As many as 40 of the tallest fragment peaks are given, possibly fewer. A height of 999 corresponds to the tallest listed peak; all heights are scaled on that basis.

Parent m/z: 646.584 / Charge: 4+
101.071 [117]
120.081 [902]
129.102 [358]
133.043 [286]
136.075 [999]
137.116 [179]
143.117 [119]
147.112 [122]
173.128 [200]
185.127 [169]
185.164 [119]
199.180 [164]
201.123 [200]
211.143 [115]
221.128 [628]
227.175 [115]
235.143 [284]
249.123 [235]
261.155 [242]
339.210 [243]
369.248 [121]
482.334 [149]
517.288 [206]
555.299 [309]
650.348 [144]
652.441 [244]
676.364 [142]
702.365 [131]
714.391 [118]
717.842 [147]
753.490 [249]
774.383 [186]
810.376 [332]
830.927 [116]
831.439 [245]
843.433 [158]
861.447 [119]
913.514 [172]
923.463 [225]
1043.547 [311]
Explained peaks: 120.081 -> imm(F), 129.102 -> y1-H2O, 133.043 -> imm(C(cam)), 147.112 -> y1, 221.128 -> b4^2+, 261.155 -> y2, 555.299 -> b5, 650.348 -> y5, 702.365 -> b6, 717.842 -> b13^2+, 774.383 -> b14^2+, 810.376 -> y6, 830.927 -> b15^2+, 923.463 -> y7
Best match: RIGNNFM[Oxidation]DGLKDGIILC[Carbamidomethyl]EFINK (highly likely, 90%)
Mods: oxidation on M7 and carbamidomethylation on C17
Formula: C113H183N31O34S2
Monoisotopic mass: 2582.2985 Da
Cleavages seen: 10 of 21
Organism: Homo sapiens
Neutral mass: 2582.307 Da

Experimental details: The sample originates from Homo sapiens. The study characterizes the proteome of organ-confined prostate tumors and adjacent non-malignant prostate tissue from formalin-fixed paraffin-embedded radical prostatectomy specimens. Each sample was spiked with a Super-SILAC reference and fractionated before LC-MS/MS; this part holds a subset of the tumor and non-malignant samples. Sample conditions: material: prostate tissue (FFPE radical prostatectomy); extract: whole cell protein extract, SAX fractionated; method: Super-SILAC spike-in reference, Q Exactive. Enzyme: trypsin. Precursor fragmentation: HCD.